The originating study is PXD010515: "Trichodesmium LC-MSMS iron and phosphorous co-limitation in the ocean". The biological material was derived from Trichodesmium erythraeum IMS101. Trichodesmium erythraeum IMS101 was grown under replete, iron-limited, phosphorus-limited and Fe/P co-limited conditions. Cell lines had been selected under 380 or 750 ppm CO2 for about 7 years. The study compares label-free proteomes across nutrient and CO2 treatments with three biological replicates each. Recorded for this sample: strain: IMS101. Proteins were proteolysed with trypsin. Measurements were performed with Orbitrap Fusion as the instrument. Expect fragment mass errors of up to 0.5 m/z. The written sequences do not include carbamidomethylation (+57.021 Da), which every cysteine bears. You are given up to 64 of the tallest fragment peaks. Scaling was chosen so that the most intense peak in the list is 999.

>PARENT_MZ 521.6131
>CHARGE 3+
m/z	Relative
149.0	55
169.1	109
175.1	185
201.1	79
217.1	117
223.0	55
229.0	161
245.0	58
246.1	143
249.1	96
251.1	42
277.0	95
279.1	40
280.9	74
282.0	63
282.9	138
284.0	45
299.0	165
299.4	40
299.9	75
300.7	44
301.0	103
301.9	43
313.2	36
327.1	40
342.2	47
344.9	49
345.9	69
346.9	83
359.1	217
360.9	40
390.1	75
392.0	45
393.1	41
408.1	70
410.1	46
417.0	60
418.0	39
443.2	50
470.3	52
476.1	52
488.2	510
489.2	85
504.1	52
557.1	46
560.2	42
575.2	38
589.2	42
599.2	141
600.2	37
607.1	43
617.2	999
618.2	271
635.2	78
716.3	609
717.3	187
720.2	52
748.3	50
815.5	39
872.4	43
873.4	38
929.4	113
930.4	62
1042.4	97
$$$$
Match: IMFELGGVVEEIAR
Conf.: near certain, 99%
Next best: n/a
Calculated mass: 1561.8174 Da
Backbone bonds with an ion: 12 of 13
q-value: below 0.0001
Protein: Large ribosomal subunit protein uL16 (rplP, Q110B4)
Position in protein: 102-115
Organism: Trichodesmium erythraeum
Measured neutral mass: 1561.817 Da
Interpreted peaks: y1 175.1 | a2 217.1 | y2-NH3 229.0 | b2 245.0 | y2 246.1 | y3-NH3 342.2 | y3 359.1 | b3 392.0 | y7^2 408.1 | y4-H2O 470.3 | y4 488.2 | y4+i 489.2 | y5-H2O 599.2 | y5 617.2 | y5+i 618.2 | y6 716.3 | y6+i 717.3 | b7 748.3 | y7 815.5 | y8 872.4 | y9 929.4 | y9+i 930.4 | y10 1042.4